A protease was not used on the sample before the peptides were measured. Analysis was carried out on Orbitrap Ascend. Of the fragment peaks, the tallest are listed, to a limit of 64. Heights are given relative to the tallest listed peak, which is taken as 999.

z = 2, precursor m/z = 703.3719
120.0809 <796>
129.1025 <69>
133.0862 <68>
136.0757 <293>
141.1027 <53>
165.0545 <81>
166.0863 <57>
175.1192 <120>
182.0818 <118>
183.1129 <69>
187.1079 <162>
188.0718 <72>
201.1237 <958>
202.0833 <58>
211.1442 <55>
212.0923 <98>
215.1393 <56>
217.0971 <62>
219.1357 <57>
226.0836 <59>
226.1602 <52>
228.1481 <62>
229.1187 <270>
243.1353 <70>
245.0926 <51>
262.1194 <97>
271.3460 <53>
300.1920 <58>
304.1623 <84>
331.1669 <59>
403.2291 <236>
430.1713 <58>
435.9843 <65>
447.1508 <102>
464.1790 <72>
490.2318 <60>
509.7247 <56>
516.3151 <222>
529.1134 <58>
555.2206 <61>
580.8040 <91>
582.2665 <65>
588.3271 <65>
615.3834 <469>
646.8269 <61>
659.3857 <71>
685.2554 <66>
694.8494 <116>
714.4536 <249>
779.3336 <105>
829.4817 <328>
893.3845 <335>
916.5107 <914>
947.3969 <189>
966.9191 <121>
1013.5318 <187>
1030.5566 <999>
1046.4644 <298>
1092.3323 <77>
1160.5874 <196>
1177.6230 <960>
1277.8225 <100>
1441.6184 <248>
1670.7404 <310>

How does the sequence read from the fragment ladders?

The precursor at m/z 703.3719 with charge 2+ has a neutral mass of 1404.729 Da.

Reading the y ions from the C-terminus, with water plus a proton (19.018) as the start:
y1 175.1192: +156.1014 = R
y2 304.1623: +129.0431 = E
y3 403.2291: +99.0668 = V
y4 516.3151: +113.0860 = L/I
y5 615.3834: +99.0683 = V
y6 714.4536: +99.0702 = V
y7 829.4817: +115.0281 = D
y8 916.5107: +87.0290 = S
y9 1030.5566: +114.0459 = N
y10 1177.6230: +147.0664 = F
The whole peptide (MH+) lies 228.11 above the last y ion, matching a gap that could be D + L/I, or E + V

b ladder from the N-terminus, baseline proton = 1.007:
b2 229.1187: +228.1114 = a gap that could be D + L/I, or E + V, or M + P
b4 490.2318: +261.1131 = a gap that could be F + N

Partial sequence: <gap 228.1114>FNSDVVLVER. L = Leu or Ile.

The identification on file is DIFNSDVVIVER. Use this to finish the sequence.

228.1114 Da is DI, whose residues add up to 228.111.
Calculated mass 1404.725 Da; observed 1404.729 Da.

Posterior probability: 99%
Peaks accounted for:
120.0809  Imm-F
175.1192  y1
201.1237  a2
202.0833  int. NS
229.1187  b2
262.1194  int. FN
304.1623  y2
403.2291  y3
464.1790  int. FNSD
490.2318  b4
516.3151  y4
580.8040  y10-NH3²⁺
615.3834  y5
714.4536  y6
829.4817  y7
916.5107  y8
1013.5318  y9-NH3
1030.5566  y9
1160.5874  y10-NH3
1177.6230  y10